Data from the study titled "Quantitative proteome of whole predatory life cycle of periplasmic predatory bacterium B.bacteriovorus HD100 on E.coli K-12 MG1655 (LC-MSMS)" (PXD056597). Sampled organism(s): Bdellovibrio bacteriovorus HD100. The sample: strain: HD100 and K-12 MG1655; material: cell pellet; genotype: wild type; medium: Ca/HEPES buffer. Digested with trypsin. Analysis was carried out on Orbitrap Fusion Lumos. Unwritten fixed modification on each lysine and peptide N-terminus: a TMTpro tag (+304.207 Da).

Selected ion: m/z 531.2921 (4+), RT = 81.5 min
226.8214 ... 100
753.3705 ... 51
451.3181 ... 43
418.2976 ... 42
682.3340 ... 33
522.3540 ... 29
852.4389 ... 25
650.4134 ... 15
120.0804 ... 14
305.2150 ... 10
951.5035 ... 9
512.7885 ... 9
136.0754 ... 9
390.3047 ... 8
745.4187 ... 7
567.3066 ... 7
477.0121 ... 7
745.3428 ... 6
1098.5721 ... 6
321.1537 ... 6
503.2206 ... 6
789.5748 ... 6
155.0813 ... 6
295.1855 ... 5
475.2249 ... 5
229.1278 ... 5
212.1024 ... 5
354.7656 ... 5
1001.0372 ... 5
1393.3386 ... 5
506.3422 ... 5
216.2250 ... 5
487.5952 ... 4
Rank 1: DFDAVVFPGGYGAAK (99%)
Formula: C87[13C]14H150N18[15N]4O27
Precursor mass error: +0.1 ppm
Matched intensity: 55%
Cleavages seen: 9 of 14
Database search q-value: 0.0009
From protein: Enhancing lycopene biosynthesis protein 2 (elb, Q6MQ93)
Protein's organism: Bdellovibrio bacteriovorus
Order taken from the database: D1-F2, P8-Y11, G12-A13
Annotated peaks:
immonium F 120.0804
immonium Y 136.0754
int PG 155.0813
int PGG 212.1024
whole tag 305.2150
y1 451.3181
int PGGYGA 503.2206
y8++ 512.7885
y2 522.3540
b2 567.3066
y4 650.4134
b3 682.3340
b4 753.3705
b5 852.4389
b6 951.5035
b7 1098.5721